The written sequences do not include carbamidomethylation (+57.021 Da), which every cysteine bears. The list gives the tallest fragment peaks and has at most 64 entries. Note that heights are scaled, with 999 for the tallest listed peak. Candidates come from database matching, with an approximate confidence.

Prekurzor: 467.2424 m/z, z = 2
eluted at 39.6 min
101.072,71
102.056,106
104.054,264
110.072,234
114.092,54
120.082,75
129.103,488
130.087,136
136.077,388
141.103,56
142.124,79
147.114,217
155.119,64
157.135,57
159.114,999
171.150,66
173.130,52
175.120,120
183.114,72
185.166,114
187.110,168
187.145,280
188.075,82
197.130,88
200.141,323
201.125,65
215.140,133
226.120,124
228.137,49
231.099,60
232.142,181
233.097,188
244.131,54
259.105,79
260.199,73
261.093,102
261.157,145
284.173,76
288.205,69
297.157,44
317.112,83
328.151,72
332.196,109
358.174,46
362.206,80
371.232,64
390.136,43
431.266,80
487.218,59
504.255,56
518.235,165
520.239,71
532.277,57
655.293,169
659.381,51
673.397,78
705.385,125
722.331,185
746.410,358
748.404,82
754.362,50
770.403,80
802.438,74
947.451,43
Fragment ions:
mz,ion
147.11,y1+ +K
261.16,y2+ +N
332.20,y3+ +A
431.27,y4+ +V
673.40,y6+ +EI
802.44,y7+ +E
261.09,b2+ +ME
390.14,b3+ +E
129.10,y1-H2O+
130.09,y1-NH3+
244.13,y2-NH3+
233.10,a2+
102.06,E immonium
104.05,M immonium
Assignment: MEEIVANK
Match confidence: 0.99
Alternative assignments: -
Mods: none
Theoretical neutral mass: 932.4637 Da
Precursor error: +7.0 ppm
Intensity explained: 25%
Cleavages seen: 7 of 7
Protein: Presequence protease, mitochondrial (A0A8R2R3P3)
Organism: Bombyx mori
Observed mass: 932.470 Da
Order not fixed by the main ion series: none

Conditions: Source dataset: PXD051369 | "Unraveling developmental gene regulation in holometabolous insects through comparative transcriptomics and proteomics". Organism(s): Bombyx mori. The sample: material: whole animal; time: egg, freshly laid (white); stage: egg. Enzyme used for proteolysis: trypsin. Data were collected with HCD fragmentation on Orbitrap Exploris 480.